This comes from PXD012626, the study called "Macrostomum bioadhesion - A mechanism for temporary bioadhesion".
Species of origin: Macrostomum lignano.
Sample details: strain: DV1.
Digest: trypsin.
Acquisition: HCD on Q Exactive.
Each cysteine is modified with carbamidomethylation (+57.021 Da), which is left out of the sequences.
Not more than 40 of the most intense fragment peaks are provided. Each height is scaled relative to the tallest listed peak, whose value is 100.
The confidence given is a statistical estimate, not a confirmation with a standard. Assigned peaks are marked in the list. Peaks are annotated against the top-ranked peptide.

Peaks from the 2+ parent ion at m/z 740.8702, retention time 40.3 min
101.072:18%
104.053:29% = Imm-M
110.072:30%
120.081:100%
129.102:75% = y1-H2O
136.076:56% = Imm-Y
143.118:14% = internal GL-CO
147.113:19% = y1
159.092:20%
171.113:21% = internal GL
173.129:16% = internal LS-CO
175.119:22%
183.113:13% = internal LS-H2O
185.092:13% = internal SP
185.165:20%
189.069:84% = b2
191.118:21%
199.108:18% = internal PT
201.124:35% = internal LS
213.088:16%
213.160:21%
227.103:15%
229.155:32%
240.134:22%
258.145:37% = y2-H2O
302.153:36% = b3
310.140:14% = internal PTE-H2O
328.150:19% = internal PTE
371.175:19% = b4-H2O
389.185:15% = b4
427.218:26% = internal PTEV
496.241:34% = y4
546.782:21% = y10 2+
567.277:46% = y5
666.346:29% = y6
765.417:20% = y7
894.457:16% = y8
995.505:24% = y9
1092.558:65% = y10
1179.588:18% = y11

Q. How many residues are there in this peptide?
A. 14 residues long.

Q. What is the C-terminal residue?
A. K = lysine.

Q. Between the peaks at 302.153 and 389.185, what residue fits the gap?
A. The residue matching the gap of 87.032 is serine (S), residue mass 87.032.

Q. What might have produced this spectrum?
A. MGLSPTEVVAGYEK
Probability correct: 0.99
Could also be: none

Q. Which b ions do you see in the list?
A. b2, b3 and b4.

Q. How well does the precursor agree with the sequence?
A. The error is -1.4 ppm, given a calculated m/z of 740.8712.